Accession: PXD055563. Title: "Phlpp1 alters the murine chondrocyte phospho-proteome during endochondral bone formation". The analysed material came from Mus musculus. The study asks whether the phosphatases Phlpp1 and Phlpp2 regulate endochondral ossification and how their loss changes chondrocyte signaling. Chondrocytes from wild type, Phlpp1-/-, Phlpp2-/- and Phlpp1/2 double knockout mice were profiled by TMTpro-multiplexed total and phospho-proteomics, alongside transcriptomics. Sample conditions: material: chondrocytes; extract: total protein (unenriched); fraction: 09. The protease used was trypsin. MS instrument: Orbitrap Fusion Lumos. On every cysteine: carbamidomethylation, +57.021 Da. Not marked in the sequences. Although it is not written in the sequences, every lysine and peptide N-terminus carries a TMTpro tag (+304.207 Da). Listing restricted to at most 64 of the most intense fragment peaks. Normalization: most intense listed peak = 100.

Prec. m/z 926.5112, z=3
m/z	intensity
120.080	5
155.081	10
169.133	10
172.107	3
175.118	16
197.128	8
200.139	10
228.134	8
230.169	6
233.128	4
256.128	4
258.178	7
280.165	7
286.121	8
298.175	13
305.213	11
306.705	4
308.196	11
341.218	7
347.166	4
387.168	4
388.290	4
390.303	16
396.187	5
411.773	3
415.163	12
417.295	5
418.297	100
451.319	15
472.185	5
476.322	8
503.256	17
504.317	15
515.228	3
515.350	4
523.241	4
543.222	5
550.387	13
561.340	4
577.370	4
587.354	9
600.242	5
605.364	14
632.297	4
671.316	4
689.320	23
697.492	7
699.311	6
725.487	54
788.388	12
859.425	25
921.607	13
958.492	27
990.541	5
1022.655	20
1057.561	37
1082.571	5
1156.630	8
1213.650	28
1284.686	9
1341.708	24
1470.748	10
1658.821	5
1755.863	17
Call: LPPLPVTPGMEGAGVVVAVGEGVGDR
Estimated confidence: 0.99
PTMs: only the fixed ones
Molecular formula: C117[13C]7H206N30[15N]2O37S
Monoisotopic mass: 2776.5118 Da
Intensity explained: 81%
Bond coverage: 20 of 25
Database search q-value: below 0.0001
Protein match: Synaptic vesicle membrane protein VAT-1 homolog (Vat1, Q62465)
Position in protein: 116-141
Precursor neutral mass: 2776.512 Da
Explained peaks: 418.297 (b1), 725.487 (b4), 1057.561 (y11), 1213.650 (y13), 958.492 (y10), 859.425 (y9), 1341.708 (y15), 689.320 (y7), 1022.655 (b7), 503.256 (y5), 1755.863 (y19), 175.118 (y1), 390.303 (a1), 504.317 (internal PPLPV), 605.364 (internal PPLPVT), 921.607 (b6), 298.175 (internal PVT), 788.388 (y8), 415.163 (internal PGME), 305.213 (cleaved tag), 308.196 (internal PPL), 169.133 (internal PV-CO), 155.081 (internal PG), 1470.748 (y16), 1284.686 (y14), 286.121 (internal PGM), 228.134 (internal AGV), 197.128 (internal PV), 1156.630 (y12), 697.492 (a4), 280.165 (internal PVT-H2O), 543.222 (internal PGMEGA), 472.185 (internal PGMEG), 1658.821 (y18), 515.350 (b2), 387.168 (internal TPGM), 256.128 (internal TPG), 632.297 (y6), 347.166 (y3)